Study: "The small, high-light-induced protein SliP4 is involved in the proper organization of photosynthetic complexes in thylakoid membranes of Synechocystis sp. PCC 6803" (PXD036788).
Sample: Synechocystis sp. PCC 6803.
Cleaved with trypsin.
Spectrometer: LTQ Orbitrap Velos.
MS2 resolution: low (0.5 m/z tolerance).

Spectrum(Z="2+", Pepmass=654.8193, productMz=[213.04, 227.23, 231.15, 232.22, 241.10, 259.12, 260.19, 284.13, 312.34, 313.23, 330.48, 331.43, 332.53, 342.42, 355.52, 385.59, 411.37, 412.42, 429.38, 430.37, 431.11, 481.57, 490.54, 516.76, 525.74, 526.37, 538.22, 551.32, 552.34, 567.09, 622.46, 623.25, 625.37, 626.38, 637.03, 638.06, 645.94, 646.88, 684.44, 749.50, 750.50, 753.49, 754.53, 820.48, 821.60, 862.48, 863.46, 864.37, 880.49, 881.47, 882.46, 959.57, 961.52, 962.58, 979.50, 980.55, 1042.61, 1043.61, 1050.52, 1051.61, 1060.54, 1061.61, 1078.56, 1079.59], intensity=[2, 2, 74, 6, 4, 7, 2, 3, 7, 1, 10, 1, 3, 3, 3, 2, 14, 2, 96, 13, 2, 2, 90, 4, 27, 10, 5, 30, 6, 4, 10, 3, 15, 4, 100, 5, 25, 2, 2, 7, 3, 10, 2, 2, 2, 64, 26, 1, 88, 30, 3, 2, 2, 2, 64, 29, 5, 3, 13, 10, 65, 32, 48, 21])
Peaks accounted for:
- y4, 429.38
- y9²⁺, 490.54
- b8, 880.49
- y2 or a2, 231.15
- b10-H2O, 1060.54
- b8-H2O, 862.48
- y9, 979.50
- b10, 1078.56
- b10-H2O M+1, 1061.61
- b8 M+1, 881.47
- y9 M+1, 980.55
- y10²⁺, 525.74
- precursor-H2O²⁺, 645.94
- b10 M+1, 1079.59
- y6, 625.37
- y4 M+1, 430.37
- y10, 1050.52
- y7, 753.49
- y10 M+1, 1051.61
- b2, 259.12
- b5-H2O, 538.22
- y6 M+1, 626.38
- b2-H2O, 241.10
- y7 M+1, 754.53
- y2-H2O, 213.04
- y9-H2O, 961.52
- b6, 684.44
- b9-H2O, 959.57
Likeliest peptide: EEAPEKPVPTPD 99%
Share of listed intensity explained: 74% | Backbone bonds with an ion: 6 of 11 | Protein: High-affinity Na(+)/H(+) antiporter NhaS3 (nhaS3, Q55190) | Species: Synechocystis sp. | Order not shown by the fragments: P4-E5, P7-V8, P9-T10, P11-D12